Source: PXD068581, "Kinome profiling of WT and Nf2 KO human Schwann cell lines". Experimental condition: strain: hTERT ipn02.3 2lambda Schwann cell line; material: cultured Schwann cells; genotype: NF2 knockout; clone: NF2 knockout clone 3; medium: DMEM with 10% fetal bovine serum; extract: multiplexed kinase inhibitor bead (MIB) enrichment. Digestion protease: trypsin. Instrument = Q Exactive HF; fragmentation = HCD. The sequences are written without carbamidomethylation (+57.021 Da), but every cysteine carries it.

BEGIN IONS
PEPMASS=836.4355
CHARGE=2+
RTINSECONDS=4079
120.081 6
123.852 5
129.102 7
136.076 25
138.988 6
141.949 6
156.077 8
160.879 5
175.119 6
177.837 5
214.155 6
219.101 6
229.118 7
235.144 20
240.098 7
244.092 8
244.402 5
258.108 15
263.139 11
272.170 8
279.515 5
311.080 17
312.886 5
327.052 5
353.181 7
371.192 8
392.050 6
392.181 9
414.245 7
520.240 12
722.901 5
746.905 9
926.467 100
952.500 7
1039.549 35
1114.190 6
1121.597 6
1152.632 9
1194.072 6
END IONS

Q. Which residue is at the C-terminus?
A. That is arginine (R).

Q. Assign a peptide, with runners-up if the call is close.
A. YVEQILPQSAEAAPR
Probability: 0.99
Alternatives: none found

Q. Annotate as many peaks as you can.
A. {"926.467": "y9", "1039.549": "y10", "136.076": "imm(Y)", "235.144": "a2", "258.108": "internal EQ", "520.240": "b4", "263.139": "b2", "392.181": "b3", "1152.632": "y11", "371.192": "internal EQI", "272.170": "y2", "240.098": "internal EQ-H2O", "414.245": "y4", "353.181": "internal EQI-H2O", "229.118": "internal VE", "175.119": "y1"}

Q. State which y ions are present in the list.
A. y1, y2, y4, y9, y10 and y11.